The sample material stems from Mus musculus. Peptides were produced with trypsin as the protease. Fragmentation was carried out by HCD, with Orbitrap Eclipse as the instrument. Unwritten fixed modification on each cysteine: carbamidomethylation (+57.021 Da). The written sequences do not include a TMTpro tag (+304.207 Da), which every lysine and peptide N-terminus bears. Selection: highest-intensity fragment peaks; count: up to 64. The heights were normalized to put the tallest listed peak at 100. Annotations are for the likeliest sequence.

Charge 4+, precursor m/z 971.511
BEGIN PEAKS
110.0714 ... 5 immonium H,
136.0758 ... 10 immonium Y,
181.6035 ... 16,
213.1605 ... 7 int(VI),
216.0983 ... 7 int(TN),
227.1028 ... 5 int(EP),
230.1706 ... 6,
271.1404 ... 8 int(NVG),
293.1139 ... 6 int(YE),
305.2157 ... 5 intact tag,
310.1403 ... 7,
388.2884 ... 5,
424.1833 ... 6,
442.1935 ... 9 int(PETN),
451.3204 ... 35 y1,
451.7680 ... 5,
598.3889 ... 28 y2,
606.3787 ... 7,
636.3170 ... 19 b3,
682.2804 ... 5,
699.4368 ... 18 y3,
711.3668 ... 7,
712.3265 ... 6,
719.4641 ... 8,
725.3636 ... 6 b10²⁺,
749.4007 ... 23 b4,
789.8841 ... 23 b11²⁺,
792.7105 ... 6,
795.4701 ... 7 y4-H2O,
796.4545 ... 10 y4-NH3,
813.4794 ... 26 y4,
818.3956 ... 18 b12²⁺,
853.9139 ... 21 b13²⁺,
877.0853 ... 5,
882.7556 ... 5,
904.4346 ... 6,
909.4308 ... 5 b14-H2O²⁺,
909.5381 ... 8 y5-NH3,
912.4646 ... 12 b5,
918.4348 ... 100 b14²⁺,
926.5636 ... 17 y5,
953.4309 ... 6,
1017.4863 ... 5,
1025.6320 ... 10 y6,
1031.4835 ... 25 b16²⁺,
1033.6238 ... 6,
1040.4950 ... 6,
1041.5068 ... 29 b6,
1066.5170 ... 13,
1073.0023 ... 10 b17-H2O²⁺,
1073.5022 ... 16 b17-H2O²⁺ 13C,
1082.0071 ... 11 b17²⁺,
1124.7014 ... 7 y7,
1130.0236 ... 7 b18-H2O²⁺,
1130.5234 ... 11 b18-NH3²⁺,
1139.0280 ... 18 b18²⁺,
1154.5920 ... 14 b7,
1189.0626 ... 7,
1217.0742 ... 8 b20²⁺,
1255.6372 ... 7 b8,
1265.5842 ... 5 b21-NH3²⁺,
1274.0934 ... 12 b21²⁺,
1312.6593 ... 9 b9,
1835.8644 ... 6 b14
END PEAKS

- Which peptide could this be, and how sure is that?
  SEDIYEITGHEGAEPETNVGNVIVVLNTFK, probability 0.99

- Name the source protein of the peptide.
  UDP-glucose:glycoprotein glucosyltransferase 1 (Uggt2, E9Q4X2), residues 1139 to 1168.